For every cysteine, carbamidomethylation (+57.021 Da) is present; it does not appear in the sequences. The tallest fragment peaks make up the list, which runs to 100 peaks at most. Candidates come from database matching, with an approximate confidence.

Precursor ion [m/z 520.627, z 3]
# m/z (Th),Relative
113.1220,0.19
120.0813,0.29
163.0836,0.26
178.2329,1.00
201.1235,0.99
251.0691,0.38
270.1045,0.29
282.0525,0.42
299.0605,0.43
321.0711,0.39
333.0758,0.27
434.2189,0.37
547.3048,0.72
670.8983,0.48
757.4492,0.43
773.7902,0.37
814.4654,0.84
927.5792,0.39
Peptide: DLFSGLIGPLIVCR, 0.90
PTMs: only the fixed ones
Monoisotopic mass: 1558.8541 Da
Bonds covered: 4 of 13
Precursor neutral mass: 1558.859 Da
Order not fixed by the main ion series: D1-I7, P9-L10, V12-R14
What each peak is:
201.1235  a2
814.4654  y7
547.3048  y4
757.4492  y6
434.2189  y3
120.0813  Imm-F

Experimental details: Enzyme used for proteolysis: trypsin. Instrument used: Orbitrap Fusion Lumos. Fragmentation used: HCD.